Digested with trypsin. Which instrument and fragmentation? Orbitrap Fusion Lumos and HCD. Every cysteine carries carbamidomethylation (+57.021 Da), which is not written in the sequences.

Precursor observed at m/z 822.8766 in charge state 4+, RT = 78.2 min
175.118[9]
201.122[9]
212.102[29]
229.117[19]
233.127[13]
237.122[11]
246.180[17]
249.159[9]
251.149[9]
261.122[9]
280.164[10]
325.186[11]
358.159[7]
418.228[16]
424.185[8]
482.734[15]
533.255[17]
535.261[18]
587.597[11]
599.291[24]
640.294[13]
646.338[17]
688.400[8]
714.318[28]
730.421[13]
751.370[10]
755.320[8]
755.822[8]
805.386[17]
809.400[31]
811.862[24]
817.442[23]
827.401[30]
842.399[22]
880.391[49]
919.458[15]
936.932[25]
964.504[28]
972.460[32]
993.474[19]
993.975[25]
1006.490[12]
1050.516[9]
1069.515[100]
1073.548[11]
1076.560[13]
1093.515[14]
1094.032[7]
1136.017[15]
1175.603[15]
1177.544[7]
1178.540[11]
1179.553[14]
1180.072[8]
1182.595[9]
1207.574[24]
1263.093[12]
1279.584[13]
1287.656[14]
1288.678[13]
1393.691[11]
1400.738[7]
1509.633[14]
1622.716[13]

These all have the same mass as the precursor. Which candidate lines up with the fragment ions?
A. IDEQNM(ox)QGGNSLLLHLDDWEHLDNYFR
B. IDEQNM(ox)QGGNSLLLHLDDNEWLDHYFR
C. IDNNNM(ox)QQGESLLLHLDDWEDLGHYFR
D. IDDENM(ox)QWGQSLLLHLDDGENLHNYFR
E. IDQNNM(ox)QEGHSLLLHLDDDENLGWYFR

IDEQNM(ox)QGGNSLLLHLDDWEHLDNYFR, candidate A.

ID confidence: very high
What each peak is: y13²⁺ at 880.391; y6 at 827.401; y5 at 714.318; y14²⁺ at 936.932; y15²⁺ M+1 at 993.975; y12²⁺ at 811.862; y20²⁺ at 1207.574; y4 at 599.291; y15²⁺ at 993.474; b2 at 229.117; y20³⁺ at 805.386; y7²⁺ at 482.734; y11 at 1509.633; y9²⁺ at 640.294; y9 at 1279.584; y12 at 1622.716; y21-NH3²⁺ at 1263.093; a2 at 201.122; y1 at 175.118; y11²⁺ M+1 at 755.822; y11²⁺ at 755.320; b3 at 358.159